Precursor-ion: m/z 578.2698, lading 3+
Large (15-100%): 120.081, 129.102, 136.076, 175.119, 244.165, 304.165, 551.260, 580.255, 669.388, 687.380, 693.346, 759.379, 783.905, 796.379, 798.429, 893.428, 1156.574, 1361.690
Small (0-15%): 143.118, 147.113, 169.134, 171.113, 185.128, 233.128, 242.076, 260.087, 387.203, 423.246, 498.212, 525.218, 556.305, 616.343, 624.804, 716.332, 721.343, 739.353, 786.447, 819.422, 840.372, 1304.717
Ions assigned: {"175.12": "y1+ +R", "498.21": "y3+ +C(cam)Y", "739.35": "y6+ +GAI", "796.38": "y7+ +G", "893.43": "y8+ +P", "580.26": "b5+", "840.37": "b7+ +PY", "120.08": "imm F", "136.08": "imm Y"}
Plausible peptides:
#1 KSGFC(cam)PYPGGAIC(cam)YR	good
Modified residues: carbamidomethylation on C5 and carbamidomethylation on C13
Formula: C77H113N21O21S2
Calculated monoisotopic mass: 1731.7861 Da
Precursor error: +0.8 ppm
Cleavage: one end was not made by the enzyme
Residues whose order the peaks leave open: K1-C5, P6-Y7, G10-I12, C13-Y14

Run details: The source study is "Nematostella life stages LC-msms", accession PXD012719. This sample is of Nematostella vectensis origin. Digestion was done with trypsin. Which instrument? Q Exactive. Peaks come from MaxQuant's processed lists, in which most multiply charged fragments are given as 1+.